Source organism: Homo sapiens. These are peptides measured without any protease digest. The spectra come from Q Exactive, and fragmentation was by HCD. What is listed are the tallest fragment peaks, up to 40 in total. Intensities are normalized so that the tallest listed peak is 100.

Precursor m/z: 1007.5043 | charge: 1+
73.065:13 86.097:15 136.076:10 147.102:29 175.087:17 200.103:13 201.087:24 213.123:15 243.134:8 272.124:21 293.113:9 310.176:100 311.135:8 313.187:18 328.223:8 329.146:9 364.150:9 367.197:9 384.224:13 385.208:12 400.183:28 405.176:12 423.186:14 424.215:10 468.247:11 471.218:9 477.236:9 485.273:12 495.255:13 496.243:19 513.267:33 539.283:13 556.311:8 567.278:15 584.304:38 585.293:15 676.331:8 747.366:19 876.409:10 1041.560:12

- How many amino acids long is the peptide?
  9 residues in total.

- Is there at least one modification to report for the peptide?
  Modifications to report: none.

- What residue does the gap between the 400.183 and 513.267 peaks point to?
  Observed 113.084, residue mass 113.084, matched to leucine or isoleucine (L/I).

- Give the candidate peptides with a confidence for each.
  AEAQLAYEL 0.99

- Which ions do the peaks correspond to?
  - 86.10: Imm-L/I
- 136.08: Imm-Y
- 201.09: b(2)
- 243.13: y(2)-H2O
- 272.12: b(3)
- 311.14: int(EAQ-H2O)
- 313.19: int(AQL)
- 329.15: int(EAQ)
- 364.15: int(AYE)
- 384.22: int(AQLA)
- 400.18: b(4)
- 477.24: y(4)-H2O
- 485.27: a(5)
- 496.24: b(5)-NH3
- 513.27: b(5)
- 556.31: a(6)
- 567.28: b(6)-NH3
- 584.30: b(6)
- 747.37: b(7)
- 876.41: b(8)

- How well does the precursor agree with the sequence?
  Since the calculated m/z is 1007.5044, the error works out to -0.1 ppm.